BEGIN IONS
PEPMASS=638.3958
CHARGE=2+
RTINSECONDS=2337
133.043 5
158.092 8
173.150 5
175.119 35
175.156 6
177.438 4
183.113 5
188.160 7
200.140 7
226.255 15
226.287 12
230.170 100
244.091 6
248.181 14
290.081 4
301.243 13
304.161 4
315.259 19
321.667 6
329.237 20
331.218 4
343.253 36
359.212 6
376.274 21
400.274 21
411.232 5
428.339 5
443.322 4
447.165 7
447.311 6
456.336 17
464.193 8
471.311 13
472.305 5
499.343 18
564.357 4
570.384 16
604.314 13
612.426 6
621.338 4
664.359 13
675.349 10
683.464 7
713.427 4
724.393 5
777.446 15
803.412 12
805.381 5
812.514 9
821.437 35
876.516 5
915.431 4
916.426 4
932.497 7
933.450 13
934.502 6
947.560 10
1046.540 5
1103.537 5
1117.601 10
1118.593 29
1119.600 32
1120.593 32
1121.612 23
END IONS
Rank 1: [+229.1629]-VAVLGC[+57.0215]AK[+229.1629]
ID confidence: 99%
Modifications: a TMT 6/10/11-plex tag on the N-terminus, carbamidomethylation on C6 and a TMT 6/10/11-plex tag on K8
Formula: C51[13C]8H104N12[15N]2O14S
Precursor error: -1.2 ppm
Matched intensity: 30%
Taxon: Homo sapiens
Observed mass: 1274.777 Da
Stretches of unproven order: G5-C6
Assigned peaks: 230.170 (cleaved tag), 376.274 (y1), 400.274 (b2), 329.237 (b1), 499.343 (b3), 777.446 (y5), 301.243 (a1), 664.359 (y4), 447.311 (y2), 612.426 (b4), 133.043 (C(cam) immonium), 876.516 (y6)

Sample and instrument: organism=Homo sapiens. Recorded for this sample: strain: SaOS-2; material: osteosarcoma cells; tmt mix: MST4 overexpression and empty vector control, three replicates each. Proteins were proteolysed with trypsin. MS/MS on Orbitrap Fusion, fragmentation by HCD.